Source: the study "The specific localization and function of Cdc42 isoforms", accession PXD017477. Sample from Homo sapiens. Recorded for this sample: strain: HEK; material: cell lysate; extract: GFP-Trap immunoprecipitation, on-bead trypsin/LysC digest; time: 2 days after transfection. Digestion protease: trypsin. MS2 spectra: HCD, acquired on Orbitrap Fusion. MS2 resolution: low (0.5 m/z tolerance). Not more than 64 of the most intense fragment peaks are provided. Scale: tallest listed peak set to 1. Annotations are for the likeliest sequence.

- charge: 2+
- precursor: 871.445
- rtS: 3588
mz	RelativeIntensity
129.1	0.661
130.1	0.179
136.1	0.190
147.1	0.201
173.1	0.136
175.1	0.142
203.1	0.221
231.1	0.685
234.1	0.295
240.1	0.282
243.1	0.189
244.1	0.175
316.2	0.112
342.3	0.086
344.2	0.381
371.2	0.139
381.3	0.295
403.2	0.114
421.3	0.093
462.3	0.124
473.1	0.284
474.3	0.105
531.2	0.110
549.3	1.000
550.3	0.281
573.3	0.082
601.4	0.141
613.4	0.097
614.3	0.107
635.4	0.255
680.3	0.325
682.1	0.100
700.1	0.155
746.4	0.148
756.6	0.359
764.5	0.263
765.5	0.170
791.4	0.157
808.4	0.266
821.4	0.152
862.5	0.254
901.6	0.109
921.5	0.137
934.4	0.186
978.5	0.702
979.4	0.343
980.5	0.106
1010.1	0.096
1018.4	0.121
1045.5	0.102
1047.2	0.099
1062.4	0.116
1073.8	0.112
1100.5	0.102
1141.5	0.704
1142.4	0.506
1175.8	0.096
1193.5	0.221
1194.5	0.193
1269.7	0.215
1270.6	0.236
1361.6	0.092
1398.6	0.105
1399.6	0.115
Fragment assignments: 147.1 (y1), 234.1 (y2), 381.3 (y3), 549.3 (y5), 680.3 (y6), 808.4 (y7), 921.5 (y8), 978.5 (y9), 1141.5 (y10), 1269.7 (y11), 635.4 (y11(2+)), 1398.6 (y12), 700.1 (y12(2+)), 756.6 (y13(2+)), 231.1 (b2), 344.2 (b3), 473.1 (b4), 601.4 (b5), 764.5 (b6), 821.4 (b7), 934.4 (b8), 1062.4 (b9), 1193.5 (b10), 1361.6 (b12), 129.1 (y1-18), 746.4 (b6-18), 1045.5 (b9-17), 203.1 (a2), 316.2 (a3), 573.3 (a5), 862.5 (parent-18(2+)), 136.1 (imm. Y), 474.3 (b4 isotope), 550.3 (y5 isotope), 765.5 (b6 isotope), 979.4 (y9 isotope), 1142.4 (y10 isotope), 1194.5 (b10 isotope), 1399.6 (y12 isotope)
Interpretation: TELEKYGIQMPAFSK
Match probability: 99%
Lower-ranked matches: -
Chemical formula: C79H124N18O24S
Theoretical neutral mass: 1740.8757 Da
Share of listed intensity explained: 77%
Cleavages seen: 12 of 14
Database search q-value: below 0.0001
Source protein: Ras GTPase-activating-like protein IQGAP1 (IQGAP1, P46940)
Protein's organism: Homo sapiens
Neutral mass: 1740.875 Da
Residues whose order the peaks leave open: T1-E2, P11-A12